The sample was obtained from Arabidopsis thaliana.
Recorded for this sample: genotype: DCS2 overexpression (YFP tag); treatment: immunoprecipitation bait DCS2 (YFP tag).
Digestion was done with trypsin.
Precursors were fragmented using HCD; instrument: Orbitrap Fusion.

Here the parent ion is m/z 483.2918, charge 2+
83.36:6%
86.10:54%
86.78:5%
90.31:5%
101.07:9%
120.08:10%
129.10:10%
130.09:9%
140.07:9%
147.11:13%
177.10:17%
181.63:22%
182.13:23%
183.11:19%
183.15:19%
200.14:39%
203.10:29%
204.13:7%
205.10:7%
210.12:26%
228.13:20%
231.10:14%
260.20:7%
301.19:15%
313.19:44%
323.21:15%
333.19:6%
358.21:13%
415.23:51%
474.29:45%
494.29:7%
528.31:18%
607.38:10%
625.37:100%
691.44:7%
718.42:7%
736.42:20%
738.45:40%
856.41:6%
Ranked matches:
#1 QVLPIGGPGK	99%
Elemental formula: C44H76N12O12
Error: -1.6 ppm
Explained intensity: 67%
Cleavages seen: 8 of 9
Order not fixed by the main ion series: Q1-V2
Peak assignments: {"Imm-L/I": 86.10, "a1": 101.07, "y1-H2O": 129.10, "y1-NH3": 130.09, "y1": 147.11, "a2": 200.14, "y2": 204.13, "b2-H2O": 210.12, "b2": 228.13, "y3": 301.19, "y7++": 313.19, "b3-H2O": 323.21, "y4": 358.21, "y5": 415.23, "precursor-H2O++": 474.29, "y6": 528.31, "y7": 625.37, "y8": 738.45}